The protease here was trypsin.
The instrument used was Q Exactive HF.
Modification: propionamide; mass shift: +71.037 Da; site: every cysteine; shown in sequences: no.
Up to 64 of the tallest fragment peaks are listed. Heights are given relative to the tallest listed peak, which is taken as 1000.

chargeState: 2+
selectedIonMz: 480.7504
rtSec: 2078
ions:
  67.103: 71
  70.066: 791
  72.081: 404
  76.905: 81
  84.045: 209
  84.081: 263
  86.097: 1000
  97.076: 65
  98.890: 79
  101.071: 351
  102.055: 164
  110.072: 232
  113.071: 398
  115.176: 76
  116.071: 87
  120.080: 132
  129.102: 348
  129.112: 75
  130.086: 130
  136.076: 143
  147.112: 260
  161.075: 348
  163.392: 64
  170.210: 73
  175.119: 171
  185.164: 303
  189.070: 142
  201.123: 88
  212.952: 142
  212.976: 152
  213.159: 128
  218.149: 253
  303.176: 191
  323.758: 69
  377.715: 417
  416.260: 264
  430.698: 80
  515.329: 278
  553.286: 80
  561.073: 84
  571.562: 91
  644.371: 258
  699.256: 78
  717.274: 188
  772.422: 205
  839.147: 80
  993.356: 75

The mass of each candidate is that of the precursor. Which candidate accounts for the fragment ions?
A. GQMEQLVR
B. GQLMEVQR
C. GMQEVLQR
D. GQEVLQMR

C
Matching b and y ions: 3 for A, 2 for B, 7 for C and 1 for D.

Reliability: confident, 99%
Peak identities: Imm-V 72.081; Imm-E-H2O 84.045; Imm-L/I 86.097; Imm-Q 101.071; Imm-E 102.055; Imm-R 129.112; a2 161.075; y1 175.119; b2 189.070; y2 303.176; y6-H2O++ 377.715; y3 416.260; y4 515.329; y5 644.371; y6 772.422